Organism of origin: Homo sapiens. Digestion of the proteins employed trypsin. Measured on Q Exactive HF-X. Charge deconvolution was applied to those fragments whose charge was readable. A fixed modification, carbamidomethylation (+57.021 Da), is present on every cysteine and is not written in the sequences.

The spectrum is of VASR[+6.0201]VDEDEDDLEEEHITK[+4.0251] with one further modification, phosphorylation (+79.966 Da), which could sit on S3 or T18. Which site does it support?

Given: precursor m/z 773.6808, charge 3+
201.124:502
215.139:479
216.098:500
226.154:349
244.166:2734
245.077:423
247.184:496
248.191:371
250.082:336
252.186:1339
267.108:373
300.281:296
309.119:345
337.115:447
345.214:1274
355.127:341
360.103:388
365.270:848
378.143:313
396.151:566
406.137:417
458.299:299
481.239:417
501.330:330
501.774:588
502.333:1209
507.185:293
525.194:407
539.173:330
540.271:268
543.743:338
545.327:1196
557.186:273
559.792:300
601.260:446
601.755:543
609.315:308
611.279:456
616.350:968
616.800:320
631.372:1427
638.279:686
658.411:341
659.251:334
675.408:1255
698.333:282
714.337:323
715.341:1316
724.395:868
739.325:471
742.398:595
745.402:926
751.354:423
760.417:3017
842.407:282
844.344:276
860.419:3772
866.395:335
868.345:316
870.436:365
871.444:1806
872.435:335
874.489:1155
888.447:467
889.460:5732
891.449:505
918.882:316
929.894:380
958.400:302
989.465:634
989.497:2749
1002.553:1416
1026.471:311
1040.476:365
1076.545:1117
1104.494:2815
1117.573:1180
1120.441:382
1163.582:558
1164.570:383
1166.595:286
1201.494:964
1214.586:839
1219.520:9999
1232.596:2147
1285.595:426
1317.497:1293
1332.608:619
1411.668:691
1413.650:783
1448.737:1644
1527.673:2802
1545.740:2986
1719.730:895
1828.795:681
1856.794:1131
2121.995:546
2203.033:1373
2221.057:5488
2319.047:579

Fits S3, not T18: y6 at 760.417, y7 at 889.460 and y10 at 1232.596. Site: S3. Peptide: VAS[+79.9663]R[+6.0201]VDEDEDDLEEEHITK[+4.0251].

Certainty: 99%
Peak annotations:
internal-IT	215.139
internal-DE	245.077
y2	252.186
internal-EH	267.108
internal-DED	360.103
y3	365.270
internal-EEH-18	378.143
internal-EEH	396.151
internal-EHIT	481.239
b5-98	501.330
y8(2+)	501.774
y4	502.333
internal-EEEH	525.194
b6-98	616.350
y10(2+)	616.800
y5	631.372
b11(2+)	659.251
b6	714.337
y6-18	742.398
b7-98	745.402
y6	760.417
b8-98	860.419
y7-18	871.444
y7-17	872.435
y7	889.460
b8	958.400
b9-98	989.465
y8	1002.553
b10-98	1104.494
y9	1117.573
y10-18	1214.586
b11-98	1219.520
y10	1232.596
b11	1317.497
b12-98	1332.608
b15-98	1719.730
b16-98	1856.794
y18-98	2121.995
precursor	2319.047